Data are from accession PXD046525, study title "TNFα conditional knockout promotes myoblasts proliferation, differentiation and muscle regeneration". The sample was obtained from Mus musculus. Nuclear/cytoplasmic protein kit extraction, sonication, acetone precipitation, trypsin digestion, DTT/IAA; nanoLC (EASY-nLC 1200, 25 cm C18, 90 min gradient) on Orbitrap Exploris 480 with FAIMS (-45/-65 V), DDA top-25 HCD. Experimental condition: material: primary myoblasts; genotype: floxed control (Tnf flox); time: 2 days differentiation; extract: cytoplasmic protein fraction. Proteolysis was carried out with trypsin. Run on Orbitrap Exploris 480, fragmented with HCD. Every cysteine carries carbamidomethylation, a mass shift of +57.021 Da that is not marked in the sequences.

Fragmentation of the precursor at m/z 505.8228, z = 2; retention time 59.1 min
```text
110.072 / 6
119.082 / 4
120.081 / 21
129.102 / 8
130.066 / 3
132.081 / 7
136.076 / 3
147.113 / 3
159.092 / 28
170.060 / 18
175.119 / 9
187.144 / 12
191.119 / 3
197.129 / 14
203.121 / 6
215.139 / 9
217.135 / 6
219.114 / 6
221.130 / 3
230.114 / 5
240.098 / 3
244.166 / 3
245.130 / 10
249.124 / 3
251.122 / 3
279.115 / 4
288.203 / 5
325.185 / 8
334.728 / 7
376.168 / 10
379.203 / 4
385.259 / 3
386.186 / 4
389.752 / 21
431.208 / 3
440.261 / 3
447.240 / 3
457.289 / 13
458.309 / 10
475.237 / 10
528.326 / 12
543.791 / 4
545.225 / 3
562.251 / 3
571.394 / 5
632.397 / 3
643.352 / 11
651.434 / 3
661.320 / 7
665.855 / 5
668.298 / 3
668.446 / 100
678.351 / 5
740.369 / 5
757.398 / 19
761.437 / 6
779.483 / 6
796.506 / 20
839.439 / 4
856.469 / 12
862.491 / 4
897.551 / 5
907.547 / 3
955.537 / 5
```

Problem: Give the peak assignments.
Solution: 175.119: y1; 288.203: y2; 458.309: y4; 571.394: y5; 668.446: y6; 334.728: y6^2; 796.506: y7; 897.551: y8; 215.139: b2; 779.483: y7-17; 197.129: b2-18; 325.185: b3-18; 187.144: a2

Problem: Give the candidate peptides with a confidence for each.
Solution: LTQPLGLLR
Chance of being right: 0.99

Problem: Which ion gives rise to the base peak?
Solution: Ion: y6. m/z: 668.446. Corresponds to the last 6 residues (PLGLLR), charge 1+.